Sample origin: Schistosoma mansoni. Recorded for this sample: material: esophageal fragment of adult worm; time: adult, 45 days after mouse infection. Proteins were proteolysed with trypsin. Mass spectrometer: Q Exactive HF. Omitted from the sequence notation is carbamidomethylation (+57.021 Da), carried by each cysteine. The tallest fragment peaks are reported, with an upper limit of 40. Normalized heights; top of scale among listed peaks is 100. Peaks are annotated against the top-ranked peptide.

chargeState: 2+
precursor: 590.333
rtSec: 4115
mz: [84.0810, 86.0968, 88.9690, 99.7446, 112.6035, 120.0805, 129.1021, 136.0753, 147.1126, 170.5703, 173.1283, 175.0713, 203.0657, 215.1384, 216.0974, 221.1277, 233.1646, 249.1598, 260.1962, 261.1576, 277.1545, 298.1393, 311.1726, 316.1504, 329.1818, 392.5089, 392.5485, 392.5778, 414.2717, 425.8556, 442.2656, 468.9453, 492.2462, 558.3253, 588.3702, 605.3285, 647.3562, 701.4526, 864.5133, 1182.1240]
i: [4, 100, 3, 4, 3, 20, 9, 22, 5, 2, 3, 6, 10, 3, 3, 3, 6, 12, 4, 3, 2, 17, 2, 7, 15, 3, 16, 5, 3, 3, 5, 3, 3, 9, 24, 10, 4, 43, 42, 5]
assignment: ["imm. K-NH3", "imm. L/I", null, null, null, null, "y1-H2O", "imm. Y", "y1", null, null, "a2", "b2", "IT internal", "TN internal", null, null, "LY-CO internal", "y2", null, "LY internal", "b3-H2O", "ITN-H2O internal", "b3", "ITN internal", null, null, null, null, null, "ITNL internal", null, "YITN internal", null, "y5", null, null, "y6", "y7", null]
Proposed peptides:
- DSLYITNLLK - 0.99
Modifications: none
Share of listed intensity explained: 76%
Backbone bonds with an ion: 6 of 9
Observed mass: 1178.651 Da
Residues the ladder does not order: D1-S2, T6-L8